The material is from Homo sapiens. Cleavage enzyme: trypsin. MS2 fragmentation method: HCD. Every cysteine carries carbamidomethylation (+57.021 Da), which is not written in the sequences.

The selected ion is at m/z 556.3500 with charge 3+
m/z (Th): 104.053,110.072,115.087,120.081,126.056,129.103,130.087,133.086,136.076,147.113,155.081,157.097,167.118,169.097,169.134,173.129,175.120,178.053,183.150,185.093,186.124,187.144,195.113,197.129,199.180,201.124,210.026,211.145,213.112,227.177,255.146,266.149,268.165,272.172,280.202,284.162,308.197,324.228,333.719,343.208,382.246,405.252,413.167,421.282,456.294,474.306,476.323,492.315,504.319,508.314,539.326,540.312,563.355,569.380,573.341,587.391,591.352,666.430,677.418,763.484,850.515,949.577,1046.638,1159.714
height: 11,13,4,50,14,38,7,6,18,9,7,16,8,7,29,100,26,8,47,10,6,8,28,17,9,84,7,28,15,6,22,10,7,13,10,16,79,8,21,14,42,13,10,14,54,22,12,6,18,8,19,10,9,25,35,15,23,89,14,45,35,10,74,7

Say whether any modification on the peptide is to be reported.
No reportable modification.

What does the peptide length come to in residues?
The peptide has 16 residues.

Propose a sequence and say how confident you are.
- SLIPPIPVSPPILAPR - strong

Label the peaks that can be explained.
a2: 173.13
y6: 666.43
b2: 201.12
int. IPP: 308.20
y10: 1046.64
y4: 456.29
int. IP-CO: 183.15
y7: 763.48
y7(2+): 382.25
y8: 850.52
int. PV-CO: 169.13
int. IP: 211.15
int. PP: 195.11
y1: 175.12
y5: 569.38
int. PPIPVS: 591.35
y2-NH3: 255.15
y6(2+): 333.72
int. PPIPV: 504.32
int. PV: 197.13
int. PVS: 284.16
int. SP-CO: 157.10
y13(2+): 677.42
int. LIPP: 421.28
y3: 343.21
y2: 272.17
int. PPIP: 405.25
int. SP: 185.09
y9: 949.58
int. PVS-H2O: 266.15
int. LI-CO: 199.18
b5: 508.31
int. LIP: 324.23
int. PP-CO: 167.12
int. AP: 169.10
y11: 1159.71
int. LI: 227.18
int. PPILA: 492.32

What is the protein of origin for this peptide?
DNA-binding protein RFX5 (RFX5, P48382), residues 339 to 354.

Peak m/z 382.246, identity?
Ion: y7(2+). m/z: 382.246. Corresponds to the last 7 residues (PPILAPR), charge 2+.

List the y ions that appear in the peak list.
y1, y2, y3, y4, y5, y6, y7, y8, y9, y10, y11 and y13.